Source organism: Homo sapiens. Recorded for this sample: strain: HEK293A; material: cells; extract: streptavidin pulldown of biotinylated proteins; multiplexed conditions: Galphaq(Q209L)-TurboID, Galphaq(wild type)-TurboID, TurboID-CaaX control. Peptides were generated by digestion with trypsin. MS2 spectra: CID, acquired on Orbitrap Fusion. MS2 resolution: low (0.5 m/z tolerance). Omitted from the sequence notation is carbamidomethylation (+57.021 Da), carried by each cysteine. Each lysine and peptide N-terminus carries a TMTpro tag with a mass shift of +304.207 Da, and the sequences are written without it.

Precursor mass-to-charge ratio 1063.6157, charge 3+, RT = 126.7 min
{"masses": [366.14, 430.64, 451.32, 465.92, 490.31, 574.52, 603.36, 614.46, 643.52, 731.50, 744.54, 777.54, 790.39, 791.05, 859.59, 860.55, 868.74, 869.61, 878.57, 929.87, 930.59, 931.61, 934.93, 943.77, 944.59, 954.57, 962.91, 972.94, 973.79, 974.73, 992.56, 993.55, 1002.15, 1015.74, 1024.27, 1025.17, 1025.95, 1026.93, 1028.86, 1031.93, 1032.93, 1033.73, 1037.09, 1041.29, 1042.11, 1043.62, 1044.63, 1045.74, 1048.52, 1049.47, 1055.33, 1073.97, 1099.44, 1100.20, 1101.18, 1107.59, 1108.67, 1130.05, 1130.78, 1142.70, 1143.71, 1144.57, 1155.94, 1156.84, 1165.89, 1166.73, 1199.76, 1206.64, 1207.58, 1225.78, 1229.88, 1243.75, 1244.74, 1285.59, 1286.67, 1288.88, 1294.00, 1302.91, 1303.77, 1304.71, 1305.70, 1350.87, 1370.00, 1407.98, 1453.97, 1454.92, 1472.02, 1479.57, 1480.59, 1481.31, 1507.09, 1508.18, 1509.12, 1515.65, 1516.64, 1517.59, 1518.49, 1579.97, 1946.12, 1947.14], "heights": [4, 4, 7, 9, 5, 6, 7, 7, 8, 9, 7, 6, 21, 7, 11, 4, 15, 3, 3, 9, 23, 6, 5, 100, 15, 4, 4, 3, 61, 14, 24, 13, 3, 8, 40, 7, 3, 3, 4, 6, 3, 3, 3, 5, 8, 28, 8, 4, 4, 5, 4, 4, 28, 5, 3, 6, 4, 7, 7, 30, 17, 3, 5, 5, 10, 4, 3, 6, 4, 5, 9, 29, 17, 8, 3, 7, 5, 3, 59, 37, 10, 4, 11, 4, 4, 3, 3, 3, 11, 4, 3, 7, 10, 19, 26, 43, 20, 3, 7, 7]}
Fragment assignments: y1 +K 451.32; y2 +Y 614.46; y3 +Y 777.54; y4 +T 878.57; y5 +N 992.56; y6 +D 1107.59; y7 +V 1206.64; y8 +P 1303.77; y9++ +K 868.74; y11 +PL 1946.12; y11++ 973.79; y12++ +T 1024.27; y15++ +AIV 1165.89; y16++ +Q 1229.88; y17++ +Q 1294.00; b2 +AN 490.31; b3 +L 603.36; b4 +Q 731.50; b5 +Q 859.59; b6 +A 930.59; b6++ 465.92; b7 +I 1043.62; b8 +V 1142.70; b9 +T 1243.75; b11 +PL 1453.97; b12++ +K 943.77; b14++ +PV 1042.11; b15++ +D 1099.44; b19++ 1370.00; b9-H2O 1225.78; b6 iso1 931.61; y5 iso1 993.55; b7 iso1 1044.63; y6 iso1 1108.67; b8 iso1 1143.71; y7 iso1 1207.58; b9 iso1 1244.74; y8 iso1 1304.71; b11 iso1 1454.92; y11 iso1 1947.14
Best match: ANLQQAIVTPLKPVDNTYYK
Confidence: 0.99
Mods: only the fixed ones | Precursor error: -5.5 ppm | Bond coverage: 17 of 19 | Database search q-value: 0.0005 | Protein match: Targeting protein for Xklp2 (TPX2, Q9ULW0) | Taxon: Homo sapiens | Order not shown by the fragments: A1-N2, P10-L11